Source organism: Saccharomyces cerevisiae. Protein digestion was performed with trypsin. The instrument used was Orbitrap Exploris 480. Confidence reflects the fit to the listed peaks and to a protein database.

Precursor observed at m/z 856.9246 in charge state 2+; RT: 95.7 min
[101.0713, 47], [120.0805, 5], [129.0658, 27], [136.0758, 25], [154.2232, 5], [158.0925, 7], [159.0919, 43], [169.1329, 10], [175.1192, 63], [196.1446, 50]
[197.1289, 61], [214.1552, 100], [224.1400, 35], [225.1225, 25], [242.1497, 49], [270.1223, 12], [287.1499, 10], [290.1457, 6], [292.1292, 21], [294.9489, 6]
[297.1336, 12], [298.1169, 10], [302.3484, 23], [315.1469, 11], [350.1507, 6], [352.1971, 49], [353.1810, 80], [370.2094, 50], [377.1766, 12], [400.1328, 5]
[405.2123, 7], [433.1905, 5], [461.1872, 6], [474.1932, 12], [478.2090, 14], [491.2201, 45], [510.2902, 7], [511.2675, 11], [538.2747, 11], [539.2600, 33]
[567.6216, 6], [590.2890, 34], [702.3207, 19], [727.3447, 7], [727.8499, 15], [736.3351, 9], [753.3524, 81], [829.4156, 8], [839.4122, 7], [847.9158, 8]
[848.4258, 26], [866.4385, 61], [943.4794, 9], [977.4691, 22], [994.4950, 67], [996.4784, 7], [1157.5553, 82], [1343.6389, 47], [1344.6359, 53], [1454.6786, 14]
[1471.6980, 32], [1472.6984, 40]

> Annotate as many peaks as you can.
175.1192 = y1 +R, 290.1457 = y2 +D, 377.1766 = y3 +S, 491.2201 = y4 +N, 590.2890 = y5 +V, 753.3524 = y6 +Y, 866.4385 = y7 +L, 994.4950 = y8 +Q, 1157.5553 = y9 +Y, 1343.6389 = y10 +W, 1471.6980 = y11 +Q, 242.1497 = b2 +QI, 370.2094 = b3 +Q, 158.0925 = y1-17, 474.1932 = y4-17, 977.4691 = y8-17, 1454.6786 = y11-17, 727.3447 = y11-18^2, 224.1400 = b2-18, 225.1225 = b2-17, 352.1971 = b3-18, 353.1810 = b3-17, 538.2747 = b4-18, 539.2600 = b4-17, 702.3207 = b5-17, 101.0713 = a1, 214.1552 = a2, 847.9158 = prec-18^2, 287.1499 = int QW-28, 292.1292 = int YQ, 315.1469 = int QW, 350.1507 = int WY, 405.2123 = int YQL, 478.2090 = int QWY, 136.0758 = imm. Y, 159.0919 = imm. W, 1344.6359 = y10 isotope, 1472.6984 = y11 isotope

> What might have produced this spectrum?
QIQWYQLYVNSDR
P(correct): 99%

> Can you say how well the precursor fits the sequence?
Expected m/z 856.9232; deviation +1.7 ppm.

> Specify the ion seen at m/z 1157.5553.
The peak at m/z 1157.5553 is the ion y9, which here means the last 9 residues (YQLYVNSDR), charge 1+.

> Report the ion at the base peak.
m/z 214.1552 is a2: the first 2 residues (QI), charge 1+, minus CO.

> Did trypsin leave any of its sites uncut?
No missed sites.